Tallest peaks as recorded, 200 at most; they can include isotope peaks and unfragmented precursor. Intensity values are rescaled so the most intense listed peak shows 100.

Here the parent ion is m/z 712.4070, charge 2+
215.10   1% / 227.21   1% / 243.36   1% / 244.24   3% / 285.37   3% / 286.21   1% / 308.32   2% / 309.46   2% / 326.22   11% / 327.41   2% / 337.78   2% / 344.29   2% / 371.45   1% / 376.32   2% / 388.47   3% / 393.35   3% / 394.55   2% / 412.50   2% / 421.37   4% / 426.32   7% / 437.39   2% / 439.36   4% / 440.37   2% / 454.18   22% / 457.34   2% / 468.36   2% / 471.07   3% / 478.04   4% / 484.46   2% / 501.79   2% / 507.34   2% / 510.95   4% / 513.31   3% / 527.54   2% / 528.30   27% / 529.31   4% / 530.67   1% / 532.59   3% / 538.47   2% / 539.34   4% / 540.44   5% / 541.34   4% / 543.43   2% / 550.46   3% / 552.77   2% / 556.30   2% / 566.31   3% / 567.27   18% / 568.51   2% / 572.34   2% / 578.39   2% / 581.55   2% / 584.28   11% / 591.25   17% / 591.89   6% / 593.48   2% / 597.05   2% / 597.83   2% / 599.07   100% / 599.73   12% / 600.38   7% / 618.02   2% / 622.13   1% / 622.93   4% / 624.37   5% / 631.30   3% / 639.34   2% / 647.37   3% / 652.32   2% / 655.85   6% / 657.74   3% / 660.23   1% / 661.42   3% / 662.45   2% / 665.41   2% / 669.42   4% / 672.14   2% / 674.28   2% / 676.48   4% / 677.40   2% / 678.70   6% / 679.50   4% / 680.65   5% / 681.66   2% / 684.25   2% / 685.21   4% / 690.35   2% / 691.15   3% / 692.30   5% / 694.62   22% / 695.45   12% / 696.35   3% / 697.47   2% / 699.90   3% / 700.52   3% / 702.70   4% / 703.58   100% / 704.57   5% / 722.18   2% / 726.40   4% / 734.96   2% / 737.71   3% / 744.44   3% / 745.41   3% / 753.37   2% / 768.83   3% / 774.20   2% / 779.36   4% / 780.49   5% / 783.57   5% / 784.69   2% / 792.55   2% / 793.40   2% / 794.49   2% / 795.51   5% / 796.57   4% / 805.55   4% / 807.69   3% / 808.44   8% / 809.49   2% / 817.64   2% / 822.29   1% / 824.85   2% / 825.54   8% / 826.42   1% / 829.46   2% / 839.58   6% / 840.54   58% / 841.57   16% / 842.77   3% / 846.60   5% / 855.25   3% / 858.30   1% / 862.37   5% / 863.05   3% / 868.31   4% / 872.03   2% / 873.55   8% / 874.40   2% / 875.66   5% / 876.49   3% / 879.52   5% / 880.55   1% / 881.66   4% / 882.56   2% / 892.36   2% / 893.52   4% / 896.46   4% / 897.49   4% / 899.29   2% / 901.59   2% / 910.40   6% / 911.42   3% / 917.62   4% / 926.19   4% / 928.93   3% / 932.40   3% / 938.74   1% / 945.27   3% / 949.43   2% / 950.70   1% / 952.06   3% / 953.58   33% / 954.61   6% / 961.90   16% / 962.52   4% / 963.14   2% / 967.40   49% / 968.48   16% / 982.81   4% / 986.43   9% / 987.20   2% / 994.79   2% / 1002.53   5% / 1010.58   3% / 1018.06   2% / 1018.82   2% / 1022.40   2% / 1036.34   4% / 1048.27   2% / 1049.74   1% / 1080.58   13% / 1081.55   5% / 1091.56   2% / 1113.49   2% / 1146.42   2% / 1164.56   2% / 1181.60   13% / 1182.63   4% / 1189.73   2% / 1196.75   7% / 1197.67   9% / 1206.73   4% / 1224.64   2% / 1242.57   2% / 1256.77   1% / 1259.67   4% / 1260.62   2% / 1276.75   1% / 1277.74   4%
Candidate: QVGWIGALAPNVAK
Est. probability: 99%
Modifications: none
Chemical formula: C66H106N18O17
Theoretical neutral mass: 1422.7983 Da
Matched intensity: 41%
Cleavages seen: 8 of 13
Order not fixed by the main ion series: Q1-V2, G3-W4, A7-L8, P10-V12
Fragment assignments:
528.30 y5
783.57 y8
840.54 y9
953.58 y10
1196.75 y12
599.07 y12^2+
584.28 b5
825.54 b8
896.46 b9
1206.73 b12
1277.74 b13
454.18 b4-NH3
566.31 b5-H2O
567.27 b5-NH3
624.37 b6-NH3
808.44 b8-NH3
879.52 b9-NH3
1259.67 b13-H2O
703.58 prec-H2O^2+
529.31 y5 M+1
784.69 y8 M+1
809.49 b8-NH3 M+1
826.42 b8 M+1
841.57 y9 M+1
880.55 b9-NH3 M+1
954.61 y10 M+1

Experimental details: The study covers Bathymodiolus thermophilus and Bathymodiolus azoricus. Recorded for this sample: material: gill tissue. Proteins were cut into peptides with trypsin. MS2 resolution: low (0.5 m/z tolerance).